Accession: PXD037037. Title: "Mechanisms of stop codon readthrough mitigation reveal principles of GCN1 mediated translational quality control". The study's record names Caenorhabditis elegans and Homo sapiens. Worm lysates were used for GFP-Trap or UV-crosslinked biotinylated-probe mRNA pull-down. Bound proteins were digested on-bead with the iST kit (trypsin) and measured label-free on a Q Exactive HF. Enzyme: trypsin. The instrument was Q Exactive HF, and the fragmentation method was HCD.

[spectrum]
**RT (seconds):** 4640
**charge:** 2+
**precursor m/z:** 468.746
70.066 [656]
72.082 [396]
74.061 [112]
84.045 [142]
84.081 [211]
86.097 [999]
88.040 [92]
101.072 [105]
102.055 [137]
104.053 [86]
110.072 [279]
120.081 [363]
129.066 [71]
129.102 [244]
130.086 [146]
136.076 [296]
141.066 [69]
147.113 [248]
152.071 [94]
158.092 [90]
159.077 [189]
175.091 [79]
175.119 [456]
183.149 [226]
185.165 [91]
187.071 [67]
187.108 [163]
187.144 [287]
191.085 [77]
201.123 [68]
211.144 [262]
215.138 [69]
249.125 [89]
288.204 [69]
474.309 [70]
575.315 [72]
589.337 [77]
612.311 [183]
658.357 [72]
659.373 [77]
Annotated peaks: 175.119 y1 +R, 288.204 y2 +I, 474.309 y3 +K(+58.01), 589.337 y4 +D, 158.092 y1-NH3, 86.097 immonium L/I, 88.040 immonium D, 104.053 immonium M
ID: SM(+15.99)LDK(+58.01)IR
Match confidence: more likely than not
Also possible: TLM(+15.99)GELTR - less likely